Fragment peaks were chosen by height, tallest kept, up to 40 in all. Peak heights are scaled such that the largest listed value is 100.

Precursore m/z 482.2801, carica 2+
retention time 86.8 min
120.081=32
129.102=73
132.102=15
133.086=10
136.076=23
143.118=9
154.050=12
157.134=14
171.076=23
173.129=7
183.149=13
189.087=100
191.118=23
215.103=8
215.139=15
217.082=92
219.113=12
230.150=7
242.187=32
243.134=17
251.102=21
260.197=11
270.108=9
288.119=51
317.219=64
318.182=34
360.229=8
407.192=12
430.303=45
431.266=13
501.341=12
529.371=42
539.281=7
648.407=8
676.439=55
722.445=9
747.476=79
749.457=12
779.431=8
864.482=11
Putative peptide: SEAFVIKGL (confidence 95%)
Molecular formula: C45H74N10O13
Monoisotopic mass: 962.5437 Da
Precursor error: +2.0 ppm
Matched intensity: 67%
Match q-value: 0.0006
Organism: Homo sapiens
Precursor neutral mass: 962.546 Da
Interpreted peaks:
| m/z | ion |
|---|---|
| 120.08 | imm(F) |
| 132.10 | y1 |
| 189.09 | a2 |
| 191.12 | AF-CO internal |
| 217.08 | b2 |
| 219.11 | AF internal |
| 242.19 | IK internal |
| 270.11 | b3-H2O |
| 288.12 | b3 |
| 317.22 | y3 |
| 318.18 | AFV internal |
| 360.23 | FVI internal |
| 430.30 | y4 |
| 431.27 | AFVI internal |
| 529.37 | y5 |
| 676.44 | y6 |
| 747.48 | y7 |

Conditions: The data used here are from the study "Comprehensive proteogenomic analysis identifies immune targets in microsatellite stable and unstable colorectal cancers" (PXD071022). Organism(s): Homo sapiens. Recorded for this sample: material: primary tumor tissue (colon); clinical group: colorectal adenocarcinoma; extract: HLA class I peptides (W6/32 immunoprecipitation). Measurement was carried out with no protease digestion. The instrument was Orbitrap Ascend.